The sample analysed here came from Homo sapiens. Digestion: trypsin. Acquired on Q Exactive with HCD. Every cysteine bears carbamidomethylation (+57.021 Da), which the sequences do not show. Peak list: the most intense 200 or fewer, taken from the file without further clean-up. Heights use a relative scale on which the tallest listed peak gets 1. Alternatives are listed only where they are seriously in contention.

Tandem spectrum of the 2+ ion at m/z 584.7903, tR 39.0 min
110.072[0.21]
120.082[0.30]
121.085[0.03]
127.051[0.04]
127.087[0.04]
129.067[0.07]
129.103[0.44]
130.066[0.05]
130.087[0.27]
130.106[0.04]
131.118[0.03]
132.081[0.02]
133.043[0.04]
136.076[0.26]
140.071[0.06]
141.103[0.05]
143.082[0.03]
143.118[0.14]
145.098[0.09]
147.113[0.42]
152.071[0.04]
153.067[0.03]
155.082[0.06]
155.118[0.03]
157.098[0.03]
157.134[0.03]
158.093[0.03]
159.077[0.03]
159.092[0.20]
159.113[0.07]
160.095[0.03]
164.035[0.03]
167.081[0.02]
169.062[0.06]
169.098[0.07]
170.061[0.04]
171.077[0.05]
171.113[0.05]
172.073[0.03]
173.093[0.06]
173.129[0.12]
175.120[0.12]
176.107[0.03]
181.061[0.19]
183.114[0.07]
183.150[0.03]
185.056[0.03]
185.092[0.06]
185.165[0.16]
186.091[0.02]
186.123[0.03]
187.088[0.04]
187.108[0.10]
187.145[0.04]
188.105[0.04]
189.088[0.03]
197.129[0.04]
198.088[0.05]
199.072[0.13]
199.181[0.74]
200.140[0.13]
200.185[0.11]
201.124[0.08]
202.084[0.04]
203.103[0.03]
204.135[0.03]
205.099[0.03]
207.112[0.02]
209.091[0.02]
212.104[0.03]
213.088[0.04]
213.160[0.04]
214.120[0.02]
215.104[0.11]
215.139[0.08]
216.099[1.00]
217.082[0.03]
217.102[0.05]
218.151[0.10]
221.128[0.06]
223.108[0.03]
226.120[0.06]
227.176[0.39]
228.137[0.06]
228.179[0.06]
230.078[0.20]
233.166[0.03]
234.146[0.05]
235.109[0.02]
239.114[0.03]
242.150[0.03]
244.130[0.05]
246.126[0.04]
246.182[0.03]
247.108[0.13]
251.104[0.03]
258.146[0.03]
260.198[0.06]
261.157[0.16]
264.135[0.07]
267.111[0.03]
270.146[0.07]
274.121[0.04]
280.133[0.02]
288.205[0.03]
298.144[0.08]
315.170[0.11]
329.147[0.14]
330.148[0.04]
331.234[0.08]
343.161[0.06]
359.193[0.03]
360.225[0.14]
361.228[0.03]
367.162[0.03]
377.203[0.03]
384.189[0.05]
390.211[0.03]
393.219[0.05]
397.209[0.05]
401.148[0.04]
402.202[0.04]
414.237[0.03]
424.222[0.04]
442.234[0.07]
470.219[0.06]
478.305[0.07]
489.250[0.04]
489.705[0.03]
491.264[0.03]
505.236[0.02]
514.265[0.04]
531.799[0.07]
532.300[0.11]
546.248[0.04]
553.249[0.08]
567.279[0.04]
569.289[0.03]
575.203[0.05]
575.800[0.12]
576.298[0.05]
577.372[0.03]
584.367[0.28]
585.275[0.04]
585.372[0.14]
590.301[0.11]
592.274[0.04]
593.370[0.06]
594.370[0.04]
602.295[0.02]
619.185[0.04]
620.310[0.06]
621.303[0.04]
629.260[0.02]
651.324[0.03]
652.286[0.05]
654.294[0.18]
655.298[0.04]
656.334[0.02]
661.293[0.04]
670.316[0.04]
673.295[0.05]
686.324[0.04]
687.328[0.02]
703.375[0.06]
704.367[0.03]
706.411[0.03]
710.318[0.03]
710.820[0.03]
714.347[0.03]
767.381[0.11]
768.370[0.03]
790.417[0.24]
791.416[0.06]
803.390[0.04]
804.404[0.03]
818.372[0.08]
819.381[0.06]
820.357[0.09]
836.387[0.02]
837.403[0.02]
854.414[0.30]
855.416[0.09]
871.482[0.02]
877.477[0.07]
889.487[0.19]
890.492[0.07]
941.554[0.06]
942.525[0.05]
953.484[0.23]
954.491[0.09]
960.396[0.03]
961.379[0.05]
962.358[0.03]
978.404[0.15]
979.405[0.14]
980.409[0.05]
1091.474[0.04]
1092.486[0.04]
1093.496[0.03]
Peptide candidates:
1) SQVSITCM[Oxidation]VK | 0.99
PTMs: oxidation on M8
Formula: C47H85N13O17S2
Theoretical neutral mass: 1167.5628 Da
Matched intensity: 29%
Bond coverage: 8 of 9
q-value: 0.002
Specificity: one end was not made by the enzyme
Residues the ladder does not order: S1-Q2
Peaks accounted for:
147.113 → y1
246.182 → y2
393.219 → y3
553.249 → y4
654.294 → y5
767.381 → y6
854.414 → y7
953.484 → y8
216.099 → b2
315.170 → b3
402.202 → b4
129.103 → y1-H2O
130.087 → y1-NH3
489.250 → y4-CH4SO
590.301 → y5-CH4SO
790.417 → y7-CH4SO
889.487 → y8-CH4SO
198.088 → b2-H2O
199.072 → b2-NH3
298.144 → b3-NH3
188.105 → a2
133.043 → C(cam) immonium
130.106 → y1-H2O 13C
217.102 → b2 13C
655.298 → y5 13C
791.416 → y7-CH4SO 13C
855.416 → y7 13C
890.492 → y8-CH4SO 13C
954.491 → y8 13C